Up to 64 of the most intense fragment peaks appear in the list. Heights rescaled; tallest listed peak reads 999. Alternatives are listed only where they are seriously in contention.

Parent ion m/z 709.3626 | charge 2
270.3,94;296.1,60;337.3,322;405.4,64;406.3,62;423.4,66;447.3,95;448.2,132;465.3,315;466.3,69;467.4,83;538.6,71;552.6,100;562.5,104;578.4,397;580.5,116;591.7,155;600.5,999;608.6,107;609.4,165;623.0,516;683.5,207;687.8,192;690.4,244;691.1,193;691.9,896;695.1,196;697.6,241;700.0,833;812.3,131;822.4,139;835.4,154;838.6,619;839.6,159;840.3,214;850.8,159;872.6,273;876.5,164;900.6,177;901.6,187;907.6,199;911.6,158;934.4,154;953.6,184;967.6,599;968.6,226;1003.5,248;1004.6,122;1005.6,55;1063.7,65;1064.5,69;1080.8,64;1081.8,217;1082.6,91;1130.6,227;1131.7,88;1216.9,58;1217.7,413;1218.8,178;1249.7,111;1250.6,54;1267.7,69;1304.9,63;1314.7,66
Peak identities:
* 600.5 = y10-H2O++
* 700.0 = prec-H2O++
* 838.6 = y7
* 967.6 = y8
* 1217.7 = y10
* 578.4 = y5
* 337.3 = y3
* 465.3 = y4
* 1130.6 = y9
* 968.6 = y8 isotope
* 840.3 = b7
* 953.6 = b8
* 1218.8 = y10 isotope
* 609.4 = y10++
* 839.6 = y7 isotope
* 822.4 = b7-H2O
* 448.2 = y4-NH3
* 580.5 = b5
* 1249.7 = b11-H2O
* 562.5 = b5-H2O
* 447.3 = y4-H2O
* 270.3 = b3-H2O
* 1131.7 = y9 isotope
* 1064.5 = b9-NH3
* 1267.7 = b11
* 466.3 = y4 isotope
* 423.4 = a4
* 1063.7 = b9-H2O
* 1304.9 = y11
What it could be:
* LSSYEEMLQSVK[+4.0251] (almost certain)
PTMs: a SILAC label on K12
Chemical formula: C61H96[2H]4N14O22S
Mass error: -0.1 ppm
Intensity explained: 54%
Bonds covered: 9 of 11
From protein: Exocyst complex component 1 (EXOC1, Q9NV70)
Species: Homo sapiens

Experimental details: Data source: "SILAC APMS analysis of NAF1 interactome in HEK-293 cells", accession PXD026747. The sample was obtained from Homo sapiens. Enzymatic digestion was performed using trypsin. Data were collected on LTQ Orbitrap Elite. Fragments were measured at unit resolution, so match them within 0.5 m/z.